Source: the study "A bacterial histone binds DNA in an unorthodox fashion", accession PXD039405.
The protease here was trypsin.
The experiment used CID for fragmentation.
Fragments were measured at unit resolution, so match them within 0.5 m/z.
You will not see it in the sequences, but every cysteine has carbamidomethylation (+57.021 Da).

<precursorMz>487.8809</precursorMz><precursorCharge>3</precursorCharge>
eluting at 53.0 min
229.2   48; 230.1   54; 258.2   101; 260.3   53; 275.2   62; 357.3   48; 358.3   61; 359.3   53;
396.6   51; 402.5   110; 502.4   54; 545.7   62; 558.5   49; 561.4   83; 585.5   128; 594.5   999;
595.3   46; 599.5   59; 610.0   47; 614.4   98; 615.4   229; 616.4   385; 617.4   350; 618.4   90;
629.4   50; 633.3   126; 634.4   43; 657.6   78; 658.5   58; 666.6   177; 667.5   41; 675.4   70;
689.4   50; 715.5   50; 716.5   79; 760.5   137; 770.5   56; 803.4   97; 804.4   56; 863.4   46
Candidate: CNPVQTEMMSHK
Confidence in the match: confident
Modifications: only the fixed ones
Theoretical neutral mass: 1460.6210 Da
Precursor mass error: -0.1 ppm
Share of listed intensity explained: 49%
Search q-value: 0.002
Source protein: Alanine--tRNA ligase (alaS, P61698)
Taxon: Bdellovibrio bacteriovorus
Order not shown by the fragments: C1-N2, P3-Q5, T6-E7, M9-K12
Explained peaks: y4 502.4, y5 633.3, y7 863.4, y10 2+ 594.5, b2 275.2, b5 599.5, y5-H2O 615.4, y5-NH3 616.4, y10-H2O 2+ 585.5, b2-NH3 258.2, y5 iso1 634.4